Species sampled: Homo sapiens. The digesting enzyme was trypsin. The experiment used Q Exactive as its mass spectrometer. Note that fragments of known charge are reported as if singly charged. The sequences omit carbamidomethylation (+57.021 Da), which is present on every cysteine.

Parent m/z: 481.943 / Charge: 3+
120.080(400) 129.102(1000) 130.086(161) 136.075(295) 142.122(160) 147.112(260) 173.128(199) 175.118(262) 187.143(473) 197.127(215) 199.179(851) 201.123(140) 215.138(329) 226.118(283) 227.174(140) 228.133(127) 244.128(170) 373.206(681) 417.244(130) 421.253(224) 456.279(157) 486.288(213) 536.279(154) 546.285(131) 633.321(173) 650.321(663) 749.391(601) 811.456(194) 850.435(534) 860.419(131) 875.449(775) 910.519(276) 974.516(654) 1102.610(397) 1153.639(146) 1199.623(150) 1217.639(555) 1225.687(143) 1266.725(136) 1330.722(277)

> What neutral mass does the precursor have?
(m/z − 1.00728) × 3 = 1442.807 Da.

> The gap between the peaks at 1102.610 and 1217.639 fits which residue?
Observed 115.029, residue mass 115.027, matched to aspartate (D).

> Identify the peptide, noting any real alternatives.
LLDKVELM[Oxidation]LPEK
Confidence: 99%

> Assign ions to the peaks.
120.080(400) [?] 129.102(1000) [y1-H2O] 130.086(161) [y1-NH3] 136.075(295) [?] 142.122(160) [?] 147.112(260) [y1] 173.128(199) [?] 175.118(262) [?] 187.143(473) [?] 197.127(215) [?] 199.179(851) [a2] 201.123(140) [?] 215.138(329) [?] 226.118(283) [?] 227.174(140) [b2] 228.133(127) [?] 244.128(170) [internal DK] 373.206(681) [y3] 417.244(130) [?] 421.253(224) [?] 456.279(157) [internal LDKV] 486.288(213) [y4] 536.279(154) [?] 546.285(131) [?] 633.321(173) [y5] 650.321(663) [?] 749.391(601) [?] 811.456(194) [y7-CH4SO] 850.435(534) [?] 860.419(131) [?] 875.449(775) [y7] 910.519(276) [y8-CH4SO] 974.516(654) [y8] 1102.610(397) [y9] 1153.639(146) [y10-CH4SO] 1199.623(150) [y10-H2O] 1217.639(555) [y10] 1225.687(143) [?] 1266.725(136) [y11-CH4SO] 1330.722(277) [y11]

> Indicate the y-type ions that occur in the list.
y1, y3, y4, y5, y7, y8, y9, y10 and y11.

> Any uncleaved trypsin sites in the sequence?
1 (after K4).

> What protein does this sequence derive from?
Mitochondrial pyruvate carrier 2 (MPC2, O95563), residues 16 to 27.

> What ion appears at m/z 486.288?
The annotation at m/z 486.288 is y4, which stands for the last 4 residues (LPEK), charge 1+.